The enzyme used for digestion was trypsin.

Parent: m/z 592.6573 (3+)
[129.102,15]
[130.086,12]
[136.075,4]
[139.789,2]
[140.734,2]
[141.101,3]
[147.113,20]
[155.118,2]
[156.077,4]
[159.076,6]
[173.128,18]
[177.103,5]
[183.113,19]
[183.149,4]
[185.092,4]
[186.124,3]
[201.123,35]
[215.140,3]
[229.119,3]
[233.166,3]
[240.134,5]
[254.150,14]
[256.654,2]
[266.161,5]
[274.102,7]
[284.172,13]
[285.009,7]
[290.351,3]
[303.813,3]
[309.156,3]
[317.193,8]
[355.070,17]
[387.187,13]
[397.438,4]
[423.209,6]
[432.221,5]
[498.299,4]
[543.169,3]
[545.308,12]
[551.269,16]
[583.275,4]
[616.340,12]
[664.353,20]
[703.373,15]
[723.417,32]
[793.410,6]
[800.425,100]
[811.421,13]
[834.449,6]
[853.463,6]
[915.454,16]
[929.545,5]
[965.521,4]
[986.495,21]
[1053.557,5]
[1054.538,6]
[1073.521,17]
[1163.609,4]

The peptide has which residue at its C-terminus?
Lysine, i.e. K.

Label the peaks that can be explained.
147.113 [y1], 284.172 [y2], 498.299 [y4], 723.417 [y6], 423.209 [b3], 551.269 [b4], 664.353 [b5], 811.421 [b6], 1053.557 [b8], 129.102 [y1-H2O], 130.086 [y1-NH3], 266.161 [y2-H2O], 834.449 [y7-H2O], 793.410 [b6-H2O]

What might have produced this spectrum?
ERHQLFLEPQTIHK [near certain]